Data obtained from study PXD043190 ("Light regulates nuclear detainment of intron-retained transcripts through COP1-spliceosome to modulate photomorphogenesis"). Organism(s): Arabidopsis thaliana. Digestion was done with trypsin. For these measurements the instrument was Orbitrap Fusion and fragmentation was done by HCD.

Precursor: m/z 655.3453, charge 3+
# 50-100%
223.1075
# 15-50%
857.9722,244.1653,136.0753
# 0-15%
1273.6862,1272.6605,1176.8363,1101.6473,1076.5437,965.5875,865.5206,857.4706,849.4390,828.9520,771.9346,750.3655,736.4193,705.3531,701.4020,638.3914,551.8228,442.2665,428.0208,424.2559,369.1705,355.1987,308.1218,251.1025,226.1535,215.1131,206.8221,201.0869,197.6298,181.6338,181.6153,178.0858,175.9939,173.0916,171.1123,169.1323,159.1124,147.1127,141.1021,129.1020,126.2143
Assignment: SYGGGAAGLEHVQVPVPTPK, 99%
Modified residues: none
Elemental formula: C88H138N24O27
Mass error: -1.1 ppm
Explained intensity: 57%
Observed mass: 1963.014 Da
Stretches of unproven order: S1-Y2, A7-E10, H11-V12, Q13-V14, P15-V16, P17-T18
Peak identities:
223.11	a2
244.17	y2
136.08	Imm-Y
442.27	y4
638.39	y6
251.10	b2
857.47	y18++
424.26	y4-H2O
736.42	y14++
129.10	y1-H2O
828.95	y17++
1101.65	y10
308.12	b3
865.52	y8
771.93	y15++
147.11	y1
226.15	y2-H2O
171.11	internal GL